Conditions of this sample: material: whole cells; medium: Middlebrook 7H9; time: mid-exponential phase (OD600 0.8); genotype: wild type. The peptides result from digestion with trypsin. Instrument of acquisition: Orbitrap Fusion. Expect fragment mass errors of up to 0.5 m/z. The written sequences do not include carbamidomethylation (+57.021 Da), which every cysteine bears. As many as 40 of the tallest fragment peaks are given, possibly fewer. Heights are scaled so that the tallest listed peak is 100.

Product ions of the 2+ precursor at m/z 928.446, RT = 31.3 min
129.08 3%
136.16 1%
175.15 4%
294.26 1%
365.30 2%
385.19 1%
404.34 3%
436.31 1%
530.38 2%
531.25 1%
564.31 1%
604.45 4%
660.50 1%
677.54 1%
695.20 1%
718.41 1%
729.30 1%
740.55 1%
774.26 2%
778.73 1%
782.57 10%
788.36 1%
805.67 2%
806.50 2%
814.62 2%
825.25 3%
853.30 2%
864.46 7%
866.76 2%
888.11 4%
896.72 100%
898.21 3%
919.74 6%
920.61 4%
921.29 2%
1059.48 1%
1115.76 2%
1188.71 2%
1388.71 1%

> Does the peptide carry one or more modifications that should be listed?
Yes. Present: oxidation on M7.

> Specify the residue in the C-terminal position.
R = arginine.

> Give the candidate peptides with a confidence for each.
{"LDRYEEM[Oxidation]VAEAEKTR": "99%"}

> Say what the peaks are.
ion	m/z
parent-H2O++	919.74
y1	175.15
y5	604.45
y3	404.34
y13++	814.62
b4-H2O	530.38
Y immonium	136.16

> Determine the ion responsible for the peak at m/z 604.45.
m/z 604.45 corresponds to y5, i.e. the last 5 residues (AEKTR), charge 1+.

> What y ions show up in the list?
y1, y3, y5 and y13.